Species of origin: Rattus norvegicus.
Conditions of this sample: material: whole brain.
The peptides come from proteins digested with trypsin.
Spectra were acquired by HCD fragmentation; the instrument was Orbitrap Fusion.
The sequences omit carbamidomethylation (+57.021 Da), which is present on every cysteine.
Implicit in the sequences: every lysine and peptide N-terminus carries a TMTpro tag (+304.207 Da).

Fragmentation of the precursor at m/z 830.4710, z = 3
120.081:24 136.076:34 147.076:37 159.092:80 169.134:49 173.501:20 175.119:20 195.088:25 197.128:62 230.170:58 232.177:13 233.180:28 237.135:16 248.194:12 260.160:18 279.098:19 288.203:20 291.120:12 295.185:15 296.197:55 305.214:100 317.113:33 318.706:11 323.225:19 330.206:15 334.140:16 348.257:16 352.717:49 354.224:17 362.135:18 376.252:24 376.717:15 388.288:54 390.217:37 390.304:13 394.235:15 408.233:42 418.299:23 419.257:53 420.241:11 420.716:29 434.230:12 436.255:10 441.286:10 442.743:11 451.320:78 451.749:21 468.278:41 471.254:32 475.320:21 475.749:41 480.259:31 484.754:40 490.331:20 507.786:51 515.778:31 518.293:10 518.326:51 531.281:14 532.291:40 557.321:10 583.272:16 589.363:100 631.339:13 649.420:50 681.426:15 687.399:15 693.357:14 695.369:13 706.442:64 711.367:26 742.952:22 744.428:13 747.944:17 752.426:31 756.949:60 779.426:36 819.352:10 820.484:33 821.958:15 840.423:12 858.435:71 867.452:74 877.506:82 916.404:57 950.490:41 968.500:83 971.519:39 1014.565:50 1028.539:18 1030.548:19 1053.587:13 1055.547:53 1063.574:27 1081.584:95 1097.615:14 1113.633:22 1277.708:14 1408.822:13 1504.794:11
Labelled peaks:
451.320 → y1
649.420 → y3
706.442 → y4
820.484 → y5
877.506 → y6
1014.565 → y7
507.786 → y7++
1113.633 → y8
557.321 → y8++
1408.822 → y11
419.257 → b1
518.326 → b2
589.363 → b3
752.426 → b4
867.452 → b5
968.500 → b6
1081.584 → b7
1277.708 → b9
950.490 → b6-H2O
1063.574 → b7-H2O
490.331 → a2
1053.587 → a7
296.197 → internal PVV
136.076 → Y immonium
305.214 → intact tag
Candidates:
1. NVAYDTLPVVVHGNGPTK | 0.99
Modifications: only the fixed ones
Monoisotopic mass: 2488.3935 Da
Precursor mass error: -0.9 ppm
Bonds covered: 15 of 17
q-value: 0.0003
Protein: Multifunctional procollagen lysine hydroxylase and glycosyltransferase LH3 (Plod3, Q5U367)